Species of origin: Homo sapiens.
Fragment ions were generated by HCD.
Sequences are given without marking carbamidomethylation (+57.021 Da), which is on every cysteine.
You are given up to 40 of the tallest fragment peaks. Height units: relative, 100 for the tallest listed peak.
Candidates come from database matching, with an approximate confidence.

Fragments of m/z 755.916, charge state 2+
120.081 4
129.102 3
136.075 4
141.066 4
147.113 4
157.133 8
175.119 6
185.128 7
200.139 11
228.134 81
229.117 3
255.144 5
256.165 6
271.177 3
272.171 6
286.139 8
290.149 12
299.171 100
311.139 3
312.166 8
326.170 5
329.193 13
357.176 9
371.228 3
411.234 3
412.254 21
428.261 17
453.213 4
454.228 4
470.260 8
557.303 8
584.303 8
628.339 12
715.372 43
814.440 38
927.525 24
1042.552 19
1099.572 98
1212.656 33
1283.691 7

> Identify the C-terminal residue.
The residue is arginine (R).

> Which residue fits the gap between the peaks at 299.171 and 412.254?
Peak-to-peak difference 113.083; matches leucine or isoleucine (L/I), residue mass 113.084.

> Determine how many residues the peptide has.
The peptide is 15 residues long.

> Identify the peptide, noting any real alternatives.
[Carbamyl]-ALAIGDLVSAEVGPR [99%]

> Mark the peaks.
175.119 [y1], 272.171 [y2], 329.193 [y3], 428.261 [y4], 557.303 [y5], 628.339 [y6], 715.372 [y7], 814.440 [y8], 927.525 [y9], 1042.552 [y10], 1099.572 [y11], 1212.656 [y12], 1283.691 [y13], 228.134 [b2], 299.171 [b3], 412.254 [b4], 584.303 [b6], 255.144 [y2-NH3], 312.166 [y3-NH3], 411.234 [y4-NH3], 200.139 [a2], 271.177 [a3], 157.133 [int. LA-CO], 185.128 [int. LA], 229.117 [int. DL], 286.139 [int. IGD], 357.176 [int. AIGD], 371.228 [int. LVSA]